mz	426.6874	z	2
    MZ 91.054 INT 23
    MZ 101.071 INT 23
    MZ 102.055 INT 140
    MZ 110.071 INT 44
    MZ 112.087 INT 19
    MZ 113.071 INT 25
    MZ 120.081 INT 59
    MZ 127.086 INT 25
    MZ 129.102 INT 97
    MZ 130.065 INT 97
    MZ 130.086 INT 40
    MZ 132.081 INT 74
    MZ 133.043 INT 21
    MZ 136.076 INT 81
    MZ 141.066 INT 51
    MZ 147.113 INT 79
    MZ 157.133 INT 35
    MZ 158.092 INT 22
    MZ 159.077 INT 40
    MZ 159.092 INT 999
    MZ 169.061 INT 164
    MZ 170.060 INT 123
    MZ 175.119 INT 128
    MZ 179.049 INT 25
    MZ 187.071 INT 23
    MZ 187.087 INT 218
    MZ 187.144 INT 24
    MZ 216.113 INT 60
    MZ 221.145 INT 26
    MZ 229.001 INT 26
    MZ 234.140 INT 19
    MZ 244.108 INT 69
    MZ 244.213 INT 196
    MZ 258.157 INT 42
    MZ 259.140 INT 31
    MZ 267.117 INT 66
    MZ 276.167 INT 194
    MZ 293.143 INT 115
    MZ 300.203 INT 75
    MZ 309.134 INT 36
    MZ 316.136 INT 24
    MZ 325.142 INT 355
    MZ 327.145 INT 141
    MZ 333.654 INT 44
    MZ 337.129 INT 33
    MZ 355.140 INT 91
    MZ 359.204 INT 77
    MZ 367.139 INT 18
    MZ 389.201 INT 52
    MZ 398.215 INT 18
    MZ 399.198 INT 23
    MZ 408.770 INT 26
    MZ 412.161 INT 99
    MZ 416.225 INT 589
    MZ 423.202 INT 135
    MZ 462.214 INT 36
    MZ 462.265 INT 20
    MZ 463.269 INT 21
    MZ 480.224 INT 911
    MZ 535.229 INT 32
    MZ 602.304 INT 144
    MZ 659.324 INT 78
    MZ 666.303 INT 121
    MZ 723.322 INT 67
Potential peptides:
1. EGWGM[Oxidation]TR, 0.99
Molecular formula: C35H53N11O12S | Mass error: +0.8 ppm | Backbone bonds with an ion: 6 of 6 | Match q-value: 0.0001 | Protein: Glutamine cyclotransferase, putative (EHI_174990, C4LZM4) | Taxon: Entamoeba histolytica | Order taken from the database: none
Fragment matches:
mz,ion
102.055,a1
112.087,imm. R-NH3
158.092,y1-NH3
159.077,a2
159.092,imm. W
169.061,b2-H2O
175.119,y1
187.071,b2
216.113,int GW-CO
244.108,int GW
258.157,y2-H2O
259.140,y2-NH3
276.167,y2
325.142,y5-NH3²⁺
333.654,y5²⁺
355.140,b3-H2O
359.204,y3-CH4SO
412.161,b4-H2O
416.225,y4-CH4SO
423.202,y3
462.214,y4-H2O
480.224,y4
602.304,y5-CH4SO
659.324,y6-CH4SO
666.303,y5
723.322,y6

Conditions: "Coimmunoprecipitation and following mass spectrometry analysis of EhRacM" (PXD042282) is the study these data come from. Organism of origin: Entamoeba histolytica HM-1:IMSS. The sample: strain: HM-1:IMSS; material: trophozoites; genotype: empty vector (pEhEx-HA mock); treatment: DSP crosslinking; medium: BIS medium; extract: anti-HA co-immunoprecipitation eluate. Enzyme used for proteolysis: trypsin. Spectrometer: Orbitrap Fusion Lumos.